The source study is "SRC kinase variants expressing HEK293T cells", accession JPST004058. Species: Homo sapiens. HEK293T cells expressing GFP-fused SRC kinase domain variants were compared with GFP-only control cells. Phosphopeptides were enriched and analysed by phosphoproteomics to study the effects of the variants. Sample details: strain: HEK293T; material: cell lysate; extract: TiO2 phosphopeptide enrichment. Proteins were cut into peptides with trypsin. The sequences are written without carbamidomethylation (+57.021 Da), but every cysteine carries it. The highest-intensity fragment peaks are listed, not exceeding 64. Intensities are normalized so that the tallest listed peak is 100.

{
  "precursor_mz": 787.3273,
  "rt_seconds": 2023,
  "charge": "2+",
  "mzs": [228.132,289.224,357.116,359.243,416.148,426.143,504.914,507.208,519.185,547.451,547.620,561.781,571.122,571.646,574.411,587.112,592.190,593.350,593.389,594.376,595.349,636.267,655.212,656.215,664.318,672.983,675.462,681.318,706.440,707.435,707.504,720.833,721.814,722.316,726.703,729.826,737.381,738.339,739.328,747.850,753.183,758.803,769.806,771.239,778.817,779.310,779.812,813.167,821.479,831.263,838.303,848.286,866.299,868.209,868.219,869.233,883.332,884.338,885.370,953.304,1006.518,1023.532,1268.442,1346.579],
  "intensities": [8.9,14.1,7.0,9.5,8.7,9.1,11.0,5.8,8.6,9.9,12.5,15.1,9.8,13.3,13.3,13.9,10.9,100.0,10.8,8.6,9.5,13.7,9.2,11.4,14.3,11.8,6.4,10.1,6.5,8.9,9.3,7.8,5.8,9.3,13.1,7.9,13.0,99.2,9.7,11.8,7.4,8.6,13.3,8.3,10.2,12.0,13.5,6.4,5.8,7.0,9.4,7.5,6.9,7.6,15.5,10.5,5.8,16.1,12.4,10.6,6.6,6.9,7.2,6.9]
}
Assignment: NLY(ph)S(ph)DDIPHALR, 99%
Modified residues: phosphorylation on Y3 and phosphorylation on S4; Molecular formula: C62H98N18O26P2; Monoisotopic mass: 1572.6375 Da; Mass error: +1.6 ppm; Matched intensity: 36%; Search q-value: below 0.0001; Source protein: Eukaryotic translation initiation factor 3 subunit E (EIF3E, P60228); Taxon: Homo sapiens; Neutral mass: 1572.640 Da; Residues whose order the peaks leave open: N1-L2, Y3-D5, P8-H9, A10-R12
Peak assignments: y3 359.243, y5 593.350, y6 706.440, b2 228.132, b5 753.183, b6 868.219, y11-H3PO4²⁺ 681.318, b5-H3PO4 655.212, b7-H3PO4 883.332, b10-H2O 1268.442, precursor-H3PO4²⁺ 738.339, precursor-NH3²⁺ 778.817